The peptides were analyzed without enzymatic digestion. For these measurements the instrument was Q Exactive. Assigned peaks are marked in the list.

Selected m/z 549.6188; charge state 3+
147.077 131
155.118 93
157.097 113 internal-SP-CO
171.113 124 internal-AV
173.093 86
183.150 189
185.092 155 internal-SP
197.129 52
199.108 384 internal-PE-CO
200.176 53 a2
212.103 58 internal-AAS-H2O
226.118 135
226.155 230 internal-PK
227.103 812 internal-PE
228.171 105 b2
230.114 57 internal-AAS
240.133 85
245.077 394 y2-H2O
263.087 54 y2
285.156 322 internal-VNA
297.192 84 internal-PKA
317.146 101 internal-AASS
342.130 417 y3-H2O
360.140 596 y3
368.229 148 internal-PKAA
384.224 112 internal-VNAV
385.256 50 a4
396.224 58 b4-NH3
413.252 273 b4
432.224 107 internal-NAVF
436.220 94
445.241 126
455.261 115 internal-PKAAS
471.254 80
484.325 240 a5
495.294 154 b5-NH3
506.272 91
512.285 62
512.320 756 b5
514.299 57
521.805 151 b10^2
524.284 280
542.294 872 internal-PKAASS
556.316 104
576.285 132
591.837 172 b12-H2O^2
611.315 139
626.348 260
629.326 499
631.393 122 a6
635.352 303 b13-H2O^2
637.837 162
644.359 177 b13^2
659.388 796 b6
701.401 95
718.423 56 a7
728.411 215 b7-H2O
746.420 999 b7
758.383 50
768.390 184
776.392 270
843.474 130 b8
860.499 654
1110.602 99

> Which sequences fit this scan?
KVNAVFSPKAASSPED
Chance of being right: 99%
Other candidates: -

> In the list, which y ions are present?
y2 and y3.

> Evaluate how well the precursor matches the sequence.
The calculated m/z is 549.6177, so the error is +2.1 ppm.